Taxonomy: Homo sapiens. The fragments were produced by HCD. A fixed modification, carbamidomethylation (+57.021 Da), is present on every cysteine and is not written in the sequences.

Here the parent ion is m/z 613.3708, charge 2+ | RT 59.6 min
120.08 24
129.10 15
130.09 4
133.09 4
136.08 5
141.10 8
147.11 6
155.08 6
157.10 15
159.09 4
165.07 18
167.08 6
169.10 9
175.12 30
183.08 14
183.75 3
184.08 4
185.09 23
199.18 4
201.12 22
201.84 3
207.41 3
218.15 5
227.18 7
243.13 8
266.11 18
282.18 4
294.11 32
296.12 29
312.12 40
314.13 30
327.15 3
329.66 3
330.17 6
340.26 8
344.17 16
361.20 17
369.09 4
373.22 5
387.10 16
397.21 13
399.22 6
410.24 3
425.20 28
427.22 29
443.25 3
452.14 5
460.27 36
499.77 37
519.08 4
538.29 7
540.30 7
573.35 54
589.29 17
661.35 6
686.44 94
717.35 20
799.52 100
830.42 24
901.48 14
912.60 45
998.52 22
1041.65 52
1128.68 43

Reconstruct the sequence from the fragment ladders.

With a charge of 2+, the precursor at m/z 613.3708 amounts to 1224.727 Da as a neutral molecule.

The y ions, taken from the C-terminus, build up from water plus a proton (19.018):
y1 175.12: +156.10 = R
y2 361.20: +186.08 = W
y3 460.27: +99.07 = V
y4 573.35: +113.08 = L/I
y5 686.44: +113.09 = L/I
y6 799.52: +113.08 = L/I
y7 912.60: +113.08 = L/I
y8 1041.65: +129.05 = E
y9 1128.68: +87.03 = S
Difference between MH+ and the last y ion: 97.05 = P

The b ladder begins at 1.007 (a proton) and is read from the N-terminus:
b2 185.09: +184.08 = a gap, perhaps P + S
b3 314.13: +129.04 = E
b4 427.22: +113.09 = L/I
b5 540.30: +113.08 = L/I

PSEIILLVWR matches; calculated mass 1224.723 Da. Note that the steps do not separate L from I.

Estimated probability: 99%
Explained peaks: a2 at 157.10 | immonium W at 159.09 | b2-18 at 167.08 | y1 at 175.12 | b2 at 185.09 | II-28 internal at 199.18 | II internal at 227.18 | EI internal at 243.13 | b3-18 at 296.12 | b3 at 314.13 | SEI internal at 330.17 | IIL internal at 340.26 | y2-17 at 344.17 | y2 at 361.20 | a4 at 399.22 | b4 at 427.22 | SEII internal at 443.25 | y3 at 460.27 | b5 at 540.30 | y4 at 573.35 | y5 at 686.44 | y6 at 799.52 | y7 at 912.60 | y8 at 1041.65 | y9 at 1128.68